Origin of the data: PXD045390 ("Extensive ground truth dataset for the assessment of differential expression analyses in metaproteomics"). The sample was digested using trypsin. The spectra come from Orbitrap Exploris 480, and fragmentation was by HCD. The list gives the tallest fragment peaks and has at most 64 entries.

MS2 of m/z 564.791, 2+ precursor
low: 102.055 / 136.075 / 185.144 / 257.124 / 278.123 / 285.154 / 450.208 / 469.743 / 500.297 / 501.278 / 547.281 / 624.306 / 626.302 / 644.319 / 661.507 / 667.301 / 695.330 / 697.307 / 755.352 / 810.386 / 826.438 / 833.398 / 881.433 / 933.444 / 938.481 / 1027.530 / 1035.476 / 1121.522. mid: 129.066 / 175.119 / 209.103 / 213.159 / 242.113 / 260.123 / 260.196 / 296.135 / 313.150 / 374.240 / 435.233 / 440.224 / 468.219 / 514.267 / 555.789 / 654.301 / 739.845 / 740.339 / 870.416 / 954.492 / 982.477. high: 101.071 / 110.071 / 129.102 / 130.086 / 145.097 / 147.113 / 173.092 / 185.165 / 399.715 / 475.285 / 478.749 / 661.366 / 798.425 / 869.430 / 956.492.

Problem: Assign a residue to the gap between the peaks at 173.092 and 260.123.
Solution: The gap is 87.031, which matches serine (S), residue mass 87.032.

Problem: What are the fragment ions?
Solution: a2 = 145.097 | y1-H2O = 129.102 | y6 = 661.366 | y9 = 956.492 | y1 = 147.113 | b2 = 173.092 | y7 = 798.425 | y9++ = 478.749 | y7++ = 399.715 | y1-NH3 = 130.086 | H immonium = 110.071 | y5 = 475.285 | b5 = 468.219 | b3 = 260.123 | y10++ = 514.267 | a5 = 440.224 | parent-H2O++ = 555.789 | b10 = 982.477 | b3-H2O = 242.113 | y4 = 374.240 | y8++ = 435.233 | b6 = 654.301 | y2 = 260.196 | b4-H2O = 313.150 | int SAH = 296.135 | int AH = 209.103 | b5-H2O = 450.208 | y10 = 1027.530 | a6 = 626.302 | y9-H2O++ = 469.743 | b7 = 755.352 | y9-H2O = 938.481 | int SAH-H2O = 278.123

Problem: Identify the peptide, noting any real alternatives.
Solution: TASAHWTGGLK - 99%